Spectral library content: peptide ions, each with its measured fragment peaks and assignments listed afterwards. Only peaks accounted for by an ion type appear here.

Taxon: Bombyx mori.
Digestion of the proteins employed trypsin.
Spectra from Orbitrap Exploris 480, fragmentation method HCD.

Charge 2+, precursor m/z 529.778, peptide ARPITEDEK
-----
[129.10,83%] y1-H2O
[130.09,34%] y1-NH3
[147.11,49%] y1
[183.15,7%] int. PI-CO
[211.12,37%] b2-NH3
[211.14,5%] int. PI
[228.15,19%] b2
[245.08,3%] int. ED
[258.15,55%] y2-H2O
[276.16,38%] y2
[346.12,4%] int. TED
[391.18,6%] y3
[392.20,2%] b7^2
[410.29,5%] a4
[416.21,3%] y7^2
[438.28,7%] b4
[520.23,3%] y4
[520.77,5%] p-H2O^2
[539.33,5%] b5
[556.26,9%] int. PITED
[621.28,5%] y5
[640.38,6%] a6
[668.38,15%] b6
[766.38,2%] b7-NH3
[783.40,100%] b7
[831.41,17%] y7
[884.45,15%] a8
[912.45,23%] b8
-----
Assignment confidence: confident, 99%

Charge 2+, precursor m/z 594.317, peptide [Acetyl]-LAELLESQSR
-----
[128.11,100%] a1
[158.09,6%] y1-NH3
[173.09,4%] int. AE-CO
[175.12,21%] y1
[199.14,64%] a2
[201.09,10%] int. AE
[209.13,21%] b2-H2O
[215.14,8%] int. EL-CO
[216.10,4%] int. SQ
[227.14,75%] b2
[243.13,9%] int. EL
[245.13,6%] y2-NH3
[262.15,8%] y2
[314.17,5%] int. AEL
[328.19,8%] a3
[338.17,4%] b3-H2O
[356.18,76%] b3
[373.18,3%] y3-NH3
[390.21,8%] y3
[460.21,4%] y4-NH3
[469.27,9%] b4
[477.24,39%] y4
[588.28,7%] y5-H2O
[589.26,4%] y5-NH3
[606.29,65%] y5
[702.35,4%] y6-NH3
[719.37,91%] y6
[832.45,60%] y7
[943.49,10%] y8-H2O
[961.50,76%] y8
[1032.53,29%] y9
-----
Assignment confidence: probable, 85%

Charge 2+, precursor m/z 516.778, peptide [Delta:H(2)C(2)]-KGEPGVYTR
-----
[127.12,19%] a1
[136.08,92%] imm. Y
[155.12,28%] b1
[158.09,4%] y1-NH3
[175.12,22%] y1
[195.11,8%] b2-NH3
[212.14,9%] b2
[254.15,4%] int. PGV
[259.14,5%] y2-NH3
[313.19,8%] a3
[323.17,5%] b3-H2O
[324.16,11%] b3-NH3
[341.18,24%] b3
[346.69,11%] y6^2
[422.20,3%] y3-NH3
[439.23,6%] y3
[495.26,6%] b5
[507.77,3%] p-H2O^2
[508.26,81%] p-NH3^2
[577.30,4%] b6-NH3
[594.32,3%] b6
[595.32,10%] y5
[675.35,6%] y6-NH3
[692.37,100%] y6
[821.42,14%] y7
[878.44,46%] y8
-----
Assignment confidence: probable, 90%

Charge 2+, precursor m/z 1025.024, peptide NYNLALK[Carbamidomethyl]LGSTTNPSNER
-----
[175.12,15%] y1
[200.14,4%] int. NL-CO
[228.13,9%] int. NL
[250.12,13%] a2
[278.11,53%] b2
[299.17,9%] int. NLA
[375.13,5%] b3-NH3
[391.20,3%] int. YNL
[392.16,33%] b3
[401.18,4%] y3-NH3
[477.25,5%] a4
[488.21,3%] b4-NH3
[505.24,27%] b4
[548.28,4%] a5
[559.25,14%] b5-NH3
[576.28,24%] b5
[585.26,5%] y5-NH3
[602.29,29%] y5
[672.34,8%] b6-NH3
[680.85,6%] y12^2
[689.36,11%] b6
[716.33,8%] y6
[737.39,4%] y13^2
[772.91,5%] b14^2
[817.38,9%] y7
[829.45,5%] y15^2
[857.45,3%] b7-NH3
[874.48,3%] b7
[886.47,6%] y16^2
[918.43,12%] y8
[970.53,5%] b8-NH3
[987.57,16%] b8
[1005.46,17%] y9
[1016.51,8%] p-NH3^2
[1044.58,3%] b9
[1062.48,100%] y10
[1158.55,3%] y11-NH3
[1175.57,86%] y11
[1343.67,4%] y12-NH3
[1360.68,51%] y12
[1447.75,4%] b13
[1473.77,38%] y13
[1544.80,33%] b14
[1657.89,6%] y15
[1771.93,4%] y16
-----
Assignment confidence: probable, 90%